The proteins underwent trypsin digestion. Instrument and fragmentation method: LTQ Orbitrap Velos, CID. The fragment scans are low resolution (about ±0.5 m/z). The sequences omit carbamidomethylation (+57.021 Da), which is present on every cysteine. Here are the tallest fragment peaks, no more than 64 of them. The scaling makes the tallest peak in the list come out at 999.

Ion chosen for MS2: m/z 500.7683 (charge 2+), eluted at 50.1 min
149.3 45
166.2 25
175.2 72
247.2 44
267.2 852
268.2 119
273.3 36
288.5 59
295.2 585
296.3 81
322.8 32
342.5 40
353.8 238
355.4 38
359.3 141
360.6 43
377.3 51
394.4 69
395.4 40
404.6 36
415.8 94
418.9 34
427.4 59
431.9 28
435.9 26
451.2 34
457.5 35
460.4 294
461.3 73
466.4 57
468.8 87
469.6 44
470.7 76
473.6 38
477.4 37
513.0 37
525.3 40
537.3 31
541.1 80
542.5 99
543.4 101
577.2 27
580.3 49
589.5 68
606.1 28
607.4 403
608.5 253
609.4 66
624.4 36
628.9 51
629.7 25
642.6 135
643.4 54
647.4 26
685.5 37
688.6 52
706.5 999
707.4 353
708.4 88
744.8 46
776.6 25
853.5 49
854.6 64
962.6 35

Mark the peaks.
* 175.2 = y1 +R
* 359.3 = y3 +AL
* 460.4 = y4 +T
* 607.4 = y5 +M[Oxidation]
* 706.5 = y6 +V
* 353.8 = y6(2+)
* 853.5 = y7 +F
* 295.2 = b2 +FF
* 394.4 = b3 +V
* 624.4 = b5-H2O
* 267.2 = a2
* 461.3 = y4 13C
* 707.4 = y6 13C

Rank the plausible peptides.
FFVM[Oxidation]TALR
Match confidence: 99%

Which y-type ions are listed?
y1, y3, y4, y5, y6 and y7.

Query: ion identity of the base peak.
m/z 706.5 is assigned as y6, that is, the last 6 residues (VMTALR), charge 1+.